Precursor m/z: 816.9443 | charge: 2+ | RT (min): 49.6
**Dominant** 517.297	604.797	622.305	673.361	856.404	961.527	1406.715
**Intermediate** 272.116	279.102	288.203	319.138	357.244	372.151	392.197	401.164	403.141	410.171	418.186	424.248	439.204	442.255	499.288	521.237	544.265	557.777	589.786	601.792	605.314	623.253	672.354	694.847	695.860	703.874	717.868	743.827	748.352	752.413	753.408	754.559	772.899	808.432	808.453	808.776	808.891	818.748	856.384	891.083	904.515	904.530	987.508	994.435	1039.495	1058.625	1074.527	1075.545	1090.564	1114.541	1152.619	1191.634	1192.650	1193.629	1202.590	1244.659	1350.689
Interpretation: IIGSATEGGTELFPIK [90%]
PTMs: none
Formula: C74H121N17O24
Calculated monoisotopic mass: 1631.8770 Da
Intensity explained: 21%
Bonds covered: 6 of 15
Measured neutral mass: 1631.874 Da
Order not fixed by the main ion series: G3-A5, G9-F13, P14-K16
Peaks accounted for: y3 (357.244); b5-H2O (424.248); b7 (672.354); y14-H2O²⁺ (694.847); y14²⁺ (703.874); precursor-NH3²⁺ (808.432); y8 (904.515); y9 (961.527); y10 (1090.564); y11 (1191.634); y12-H2O (1244.659); y14 (1406.715)

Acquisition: The sample under study is from Candidatus Lokiarchaeum ossiferum. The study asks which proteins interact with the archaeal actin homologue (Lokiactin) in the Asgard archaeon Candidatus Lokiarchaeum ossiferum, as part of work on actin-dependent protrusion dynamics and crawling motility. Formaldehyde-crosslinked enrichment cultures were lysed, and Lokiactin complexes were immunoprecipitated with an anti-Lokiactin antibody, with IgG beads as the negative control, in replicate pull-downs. Sample conditions: material: formaldehyde-crosslinked cell lysate; treatment: anti-Lokiactin antibody pull-down; extract: immunoprecipitation, on-bead digest. Protease: trypsin. These spectra were measured on timsTOF HT.